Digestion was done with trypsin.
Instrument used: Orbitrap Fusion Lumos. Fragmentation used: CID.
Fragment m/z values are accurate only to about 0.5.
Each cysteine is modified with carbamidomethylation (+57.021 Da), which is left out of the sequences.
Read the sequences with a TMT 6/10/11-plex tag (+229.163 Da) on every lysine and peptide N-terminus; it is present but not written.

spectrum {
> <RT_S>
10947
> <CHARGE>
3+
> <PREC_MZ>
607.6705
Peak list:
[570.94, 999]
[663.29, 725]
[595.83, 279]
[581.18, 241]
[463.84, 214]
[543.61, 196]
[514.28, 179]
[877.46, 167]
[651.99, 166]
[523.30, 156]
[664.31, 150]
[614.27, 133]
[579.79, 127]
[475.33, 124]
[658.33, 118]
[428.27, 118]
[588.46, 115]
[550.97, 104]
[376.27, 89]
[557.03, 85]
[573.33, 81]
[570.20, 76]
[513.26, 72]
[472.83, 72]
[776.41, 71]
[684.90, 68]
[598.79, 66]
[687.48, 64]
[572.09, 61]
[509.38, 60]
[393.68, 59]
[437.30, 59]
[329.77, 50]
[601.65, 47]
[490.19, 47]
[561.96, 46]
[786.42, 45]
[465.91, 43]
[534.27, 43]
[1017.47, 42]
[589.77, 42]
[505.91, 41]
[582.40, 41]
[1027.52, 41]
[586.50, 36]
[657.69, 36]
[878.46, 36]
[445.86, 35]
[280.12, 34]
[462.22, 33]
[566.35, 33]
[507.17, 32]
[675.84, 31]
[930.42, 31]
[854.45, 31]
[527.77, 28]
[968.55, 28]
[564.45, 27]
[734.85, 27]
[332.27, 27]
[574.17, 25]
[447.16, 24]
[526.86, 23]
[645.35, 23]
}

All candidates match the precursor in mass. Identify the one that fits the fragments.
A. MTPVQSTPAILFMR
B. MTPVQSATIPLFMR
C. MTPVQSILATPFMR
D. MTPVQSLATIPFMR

MTPVQSATIPLFMR, listed as B. Matched b and y fragment ions: 5 for A, 9 for B, 4 for C and 6 for D.

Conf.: very high
Peak labels:
| m/z | ion |
|---|---|
| 570.94 | b9-H2O^2 |
| 663.29 | y5 |
| 463.84 | b7-H2O^2 |
| 514.28 | b8-H2O^2 |
| 877.46 | y7 |
| 523.30 | b8^2 |
| 664.31 | y5 13C |
| 579.79 | b9^2 |
| 658.33 | b4 |
| 573.33 | y10-H2O^2 |
| 776.41 | y6 |
| 786.42 | b5 |
| 878.46 | y7 13C |
| 462.22 | b2 |
| 566.35 | y4 |
| 645.35 | y5-H2O |